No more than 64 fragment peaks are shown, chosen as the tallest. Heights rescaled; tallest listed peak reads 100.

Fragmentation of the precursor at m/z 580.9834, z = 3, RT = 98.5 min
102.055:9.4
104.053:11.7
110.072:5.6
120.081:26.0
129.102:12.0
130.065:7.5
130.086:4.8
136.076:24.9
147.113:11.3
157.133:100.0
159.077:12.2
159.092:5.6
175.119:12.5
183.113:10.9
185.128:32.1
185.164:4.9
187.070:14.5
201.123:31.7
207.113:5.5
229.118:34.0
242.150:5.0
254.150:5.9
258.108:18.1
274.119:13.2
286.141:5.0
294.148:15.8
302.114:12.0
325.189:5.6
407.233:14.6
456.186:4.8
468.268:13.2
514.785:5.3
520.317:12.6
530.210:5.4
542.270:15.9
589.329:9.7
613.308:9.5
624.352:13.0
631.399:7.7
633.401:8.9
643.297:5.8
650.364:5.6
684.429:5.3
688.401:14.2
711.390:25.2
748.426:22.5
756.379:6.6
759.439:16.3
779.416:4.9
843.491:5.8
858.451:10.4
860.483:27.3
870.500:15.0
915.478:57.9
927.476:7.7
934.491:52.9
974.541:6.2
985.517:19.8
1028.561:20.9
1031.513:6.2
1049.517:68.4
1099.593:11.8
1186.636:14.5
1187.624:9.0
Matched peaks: 175.119: y1 +R | 468.268: y4 +GHV | 624.352: y6 +GV | 711.390: y7 +S | 858.451: y8 +F | 915.478: y9 +G | 1028.561: y10 +L | 514.785: y10++ | 1099.593: y11 +A | 1186.636: y12 +S | 650.364: y13++ +L | 185.128: b2 +AI | 157.133: a2 | 242.150: internal-GAL | 258.108: internal-EGA | 102.055: imm(E) | 110.072: imm(H) | 120.081: imm(F)
Putative peptide: AIEGALSALGFSGVGHVR
How sure: 0.99
Explained intensity: 38% | Protein: Phosphoribosylformylglycinamidine synthase subunit PurS (purS, A0A8G2MU76) | Observed mass: 1739.928 Da | Order taken from the database: A1-I2, E3-A5, G13-V14, G15-V17
Probable second peptide in the scan: IDGEDLLIM[Oxidation]K (2+, m/z 581.80): 147.113: y1 | 229.118: b2 | 286.141: b3 | 294.148: y2 | 407.233: y3 | 520.317: y4 | 530.210: b5 | 633.401: y5 | 643.297: b6 | 748.426: y6 | 756.379: b7 | 934.491: y8 | 1049.517: y9

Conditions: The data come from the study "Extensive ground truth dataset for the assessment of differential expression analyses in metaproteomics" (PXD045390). Digestion of the proteins employed trypsin. Data were collected with HCD fragmentation on Orbitrap Exploris 480.